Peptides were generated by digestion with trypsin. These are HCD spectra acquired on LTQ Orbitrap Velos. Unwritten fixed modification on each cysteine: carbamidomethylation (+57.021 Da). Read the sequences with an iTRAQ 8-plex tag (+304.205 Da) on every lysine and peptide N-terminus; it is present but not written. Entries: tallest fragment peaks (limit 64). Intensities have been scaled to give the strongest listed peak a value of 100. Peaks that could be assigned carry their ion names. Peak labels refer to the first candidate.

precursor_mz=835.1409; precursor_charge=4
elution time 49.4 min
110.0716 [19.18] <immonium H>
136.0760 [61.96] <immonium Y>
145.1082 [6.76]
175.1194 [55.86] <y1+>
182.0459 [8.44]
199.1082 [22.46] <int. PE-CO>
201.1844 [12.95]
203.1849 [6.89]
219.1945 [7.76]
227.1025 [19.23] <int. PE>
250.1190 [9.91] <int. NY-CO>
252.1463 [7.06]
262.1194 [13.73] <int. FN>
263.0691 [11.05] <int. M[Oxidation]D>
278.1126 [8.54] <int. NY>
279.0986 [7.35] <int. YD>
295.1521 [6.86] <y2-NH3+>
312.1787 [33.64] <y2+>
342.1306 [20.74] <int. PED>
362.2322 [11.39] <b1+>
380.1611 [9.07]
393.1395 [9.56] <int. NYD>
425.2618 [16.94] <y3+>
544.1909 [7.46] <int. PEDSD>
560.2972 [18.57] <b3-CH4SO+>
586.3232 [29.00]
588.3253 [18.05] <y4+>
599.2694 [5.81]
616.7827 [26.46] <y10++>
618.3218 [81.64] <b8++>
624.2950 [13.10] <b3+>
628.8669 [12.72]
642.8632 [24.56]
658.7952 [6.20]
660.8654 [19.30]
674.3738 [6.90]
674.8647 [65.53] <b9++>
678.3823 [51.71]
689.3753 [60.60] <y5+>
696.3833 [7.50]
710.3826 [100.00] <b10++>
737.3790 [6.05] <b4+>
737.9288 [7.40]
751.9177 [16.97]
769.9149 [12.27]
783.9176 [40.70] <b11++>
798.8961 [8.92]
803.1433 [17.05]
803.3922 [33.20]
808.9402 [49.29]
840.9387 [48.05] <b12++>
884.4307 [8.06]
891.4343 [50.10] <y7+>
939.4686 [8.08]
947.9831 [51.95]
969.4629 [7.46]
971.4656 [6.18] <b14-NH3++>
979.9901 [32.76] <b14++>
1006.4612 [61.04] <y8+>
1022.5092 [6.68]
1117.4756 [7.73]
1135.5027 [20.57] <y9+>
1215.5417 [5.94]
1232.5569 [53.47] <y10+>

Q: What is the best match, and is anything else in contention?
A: GM[Oxidation]DIERVNIAFNYDM[Oxidation]PEDSDTYLHR
Reliability: very high
Other possibilities: none

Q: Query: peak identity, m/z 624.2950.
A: m/z 624.2950 corresponds to b3+, i.e. the first 3 residues (GMD), charge 1+.

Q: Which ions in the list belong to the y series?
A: y1, y2, y3, y4, y5, y7, y8, y9 and y10.

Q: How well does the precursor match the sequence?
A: Calc. m/z 835.1406, error +0.3 ppm.